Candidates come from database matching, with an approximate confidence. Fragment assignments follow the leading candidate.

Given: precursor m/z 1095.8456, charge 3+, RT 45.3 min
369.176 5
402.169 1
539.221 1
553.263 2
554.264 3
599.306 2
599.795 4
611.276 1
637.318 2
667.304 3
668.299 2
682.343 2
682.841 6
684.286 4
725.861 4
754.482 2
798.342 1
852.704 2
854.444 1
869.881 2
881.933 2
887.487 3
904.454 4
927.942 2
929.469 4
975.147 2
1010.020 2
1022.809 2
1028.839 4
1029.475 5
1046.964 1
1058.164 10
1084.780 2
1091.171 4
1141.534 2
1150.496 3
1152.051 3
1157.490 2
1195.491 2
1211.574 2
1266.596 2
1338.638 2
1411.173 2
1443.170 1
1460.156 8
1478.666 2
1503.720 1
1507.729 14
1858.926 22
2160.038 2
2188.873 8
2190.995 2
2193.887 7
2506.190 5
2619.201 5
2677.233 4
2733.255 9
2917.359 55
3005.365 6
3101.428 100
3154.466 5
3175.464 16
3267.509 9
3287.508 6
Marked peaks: 904.45: y9; 682.34: y14 2+; 725.86: y15 2+ +S; 1507.73: y16 +G; 929.47: y20 2+; 2160.04: y24; 2619.20: y31; 1338.64: y32 2+ +G; 2733.26: y33 +G; 2917.36: y35 +PS; 3101.43: y37 +PS; 1058.16: y38 3+ +A; 369.18: b4; 553.26: b6 +PS; 667.30: b8 +GG; 3154.47: y38-H2O; 1266.60: b32-H2O 2+
Interpretation: (ac)-AAPSPSGGGGSGGGSGSGTPGPVGSPAPGHPAVSSMQGK 90%
PTMs: acetylation on the N-terminus | Molecular formula: C135H213N43O51S | Explained intensity: 57% | Neutral mass: 3284.515 Da | Order taken from the database: P3-S4, P5-S6, G9-S15, G16-T19, P20-V23, P26-H30, P31-K39

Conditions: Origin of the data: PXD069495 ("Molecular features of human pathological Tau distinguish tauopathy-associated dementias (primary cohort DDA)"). Organism(s): Homo sapiens. The sample: material: cerebral cortex; clinical group: chronic traumatic encephalopathy; extract: sarkosyl-insoluble fraction. Enzyme used for proteolysis: trypsin. Data were collected on timsTOF Pro.